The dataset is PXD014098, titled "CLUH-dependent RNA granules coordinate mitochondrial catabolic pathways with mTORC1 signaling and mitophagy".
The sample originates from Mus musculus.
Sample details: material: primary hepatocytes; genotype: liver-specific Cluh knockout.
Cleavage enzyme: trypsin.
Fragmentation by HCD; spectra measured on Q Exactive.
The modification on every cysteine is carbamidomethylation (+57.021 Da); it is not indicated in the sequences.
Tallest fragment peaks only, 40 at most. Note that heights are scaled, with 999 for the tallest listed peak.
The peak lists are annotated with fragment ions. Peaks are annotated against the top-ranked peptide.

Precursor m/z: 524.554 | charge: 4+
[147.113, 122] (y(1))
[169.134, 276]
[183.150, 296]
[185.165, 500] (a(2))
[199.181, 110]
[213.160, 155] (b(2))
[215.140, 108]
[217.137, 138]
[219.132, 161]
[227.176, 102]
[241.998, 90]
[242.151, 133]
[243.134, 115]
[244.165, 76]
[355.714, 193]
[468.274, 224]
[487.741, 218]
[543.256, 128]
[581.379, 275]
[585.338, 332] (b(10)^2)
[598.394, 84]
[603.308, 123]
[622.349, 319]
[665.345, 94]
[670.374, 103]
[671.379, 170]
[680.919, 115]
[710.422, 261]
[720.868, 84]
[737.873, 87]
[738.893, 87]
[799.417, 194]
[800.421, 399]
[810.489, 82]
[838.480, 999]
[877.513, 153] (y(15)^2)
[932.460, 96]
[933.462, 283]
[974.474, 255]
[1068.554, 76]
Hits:
* VIEPFSRVQIEHISSLIK (60%)
Measured neutral mass: 2094.187 Da